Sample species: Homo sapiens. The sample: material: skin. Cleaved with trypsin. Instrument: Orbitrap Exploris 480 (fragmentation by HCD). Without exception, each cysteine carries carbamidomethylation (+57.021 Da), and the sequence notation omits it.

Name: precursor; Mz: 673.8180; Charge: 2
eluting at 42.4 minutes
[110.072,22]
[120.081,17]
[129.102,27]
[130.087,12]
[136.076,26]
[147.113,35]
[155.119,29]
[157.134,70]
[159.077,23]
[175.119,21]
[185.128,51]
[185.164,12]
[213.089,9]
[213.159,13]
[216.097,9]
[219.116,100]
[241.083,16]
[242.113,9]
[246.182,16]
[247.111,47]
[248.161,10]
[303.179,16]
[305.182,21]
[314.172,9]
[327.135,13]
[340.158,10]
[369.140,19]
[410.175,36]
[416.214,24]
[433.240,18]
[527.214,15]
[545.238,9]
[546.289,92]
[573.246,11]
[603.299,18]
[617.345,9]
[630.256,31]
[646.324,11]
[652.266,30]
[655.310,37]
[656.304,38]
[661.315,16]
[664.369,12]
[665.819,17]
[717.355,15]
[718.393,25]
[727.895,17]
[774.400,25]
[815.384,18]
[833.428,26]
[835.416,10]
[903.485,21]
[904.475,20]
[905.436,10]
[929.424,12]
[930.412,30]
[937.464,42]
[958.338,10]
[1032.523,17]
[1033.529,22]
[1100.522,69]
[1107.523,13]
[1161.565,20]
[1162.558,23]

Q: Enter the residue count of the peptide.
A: A total of 11 residues.

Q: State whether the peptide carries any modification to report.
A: Yes, the following: oxidation on M1.

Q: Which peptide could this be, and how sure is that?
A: M(+15.99)VYYLDPSSQK (99%)

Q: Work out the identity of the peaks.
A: {"129.102": "y1-H2O", "130.087": "y1-NH3", "136.076": "immonium Y", "147.113": "y1", "219.116": "a2", "247.111": "b2", "410.175": "b3", "546.289": "y5", "661.315": "y6", "774.400": "y7", "937.464": "y8", "1100.522": "y9"}

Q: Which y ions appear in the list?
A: y1, y5, y6, y7, y8 and y9.

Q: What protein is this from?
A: N-alpha-acetyltransferase 15, NatA auxiliary subunit (NAA15, Q9BXJ9), residues 771 to 781.

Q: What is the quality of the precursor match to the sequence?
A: Since the calculated m/z is 673.8185, the error works out to -0.7 ppm.

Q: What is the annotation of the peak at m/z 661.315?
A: Assignment for m/z 661.315: y6, i.e. the last 6 residues (DPSSQK), charge 1+.